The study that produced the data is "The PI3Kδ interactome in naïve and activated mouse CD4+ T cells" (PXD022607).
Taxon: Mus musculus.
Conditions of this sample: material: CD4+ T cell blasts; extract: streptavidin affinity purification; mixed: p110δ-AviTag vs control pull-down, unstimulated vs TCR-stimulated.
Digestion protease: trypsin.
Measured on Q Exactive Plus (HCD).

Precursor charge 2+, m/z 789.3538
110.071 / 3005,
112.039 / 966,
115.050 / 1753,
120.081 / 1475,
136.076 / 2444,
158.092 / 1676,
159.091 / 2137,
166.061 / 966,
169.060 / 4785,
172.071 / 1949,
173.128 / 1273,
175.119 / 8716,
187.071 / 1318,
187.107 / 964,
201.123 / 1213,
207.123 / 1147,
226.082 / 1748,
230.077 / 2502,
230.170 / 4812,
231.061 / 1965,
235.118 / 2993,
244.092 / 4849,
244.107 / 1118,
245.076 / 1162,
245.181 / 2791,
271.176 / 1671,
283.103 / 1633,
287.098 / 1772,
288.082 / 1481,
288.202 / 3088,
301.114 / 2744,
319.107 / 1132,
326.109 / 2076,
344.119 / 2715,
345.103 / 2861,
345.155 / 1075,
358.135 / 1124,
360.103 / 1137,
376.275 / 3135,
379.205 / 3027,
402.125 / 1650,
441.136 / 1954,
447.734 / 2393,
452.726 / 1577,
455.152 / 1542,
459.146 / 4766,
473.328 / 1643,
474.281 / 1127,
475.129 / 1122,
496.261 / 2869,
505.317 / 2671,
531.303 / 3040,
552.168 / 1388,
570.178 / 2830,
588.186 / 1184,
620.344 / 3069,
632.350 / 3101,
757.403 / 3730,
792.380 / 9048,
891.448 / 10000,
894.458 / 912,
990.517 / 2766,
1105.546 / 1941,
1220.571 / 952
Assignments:
  115.050 internal GG
  158.092 y1-NH3
  159.091 immonium W
  169.060 b2-H2O
  172.071 internal GGG
  175.119 y1
  187.071 b2
  226.082 b3-H2O
  230.077 internal GGD
  231.061 internal DD
  244.092 b3
  244.107 internal GW
  271.176 y2-NH3
  283.103 b4-H2O
  287.098 internal GGGD
  288.082 internal GDD
  288.202 y2
  301.114 b4
  319.107 internal C(+57.02)TG
  345.103 internal GGDD
  345.155 internal TGW
  358.135 b5
  455.152 b6-H2O
  474.281 y3
  531.303 y4
  570.178 b7-H2O
  588.186 b7
  632.350 y5
  792.380 y6
  891.448 y7
  990.517 y8
  1105.546 y9
  1220.571 y10
Possible peptides:
1. (+42.01)-SGGGGDDVVC(+57.02)TGWLR, 99%
PTMs: acetylation on the N-terminus and carbamidomethylation on C10 | Molecular formula: C65H100N20O24S | Theoretical neutral mass: 1576.6940 Da | Error: -0.6 ppm | Bonds covered: 13 of 14 | Protein: GRB2-associated-binding protein 2 (Gab2, Q9Z1S8) | Position in protein: 2-16 | Stretches of unproven order: S1-G2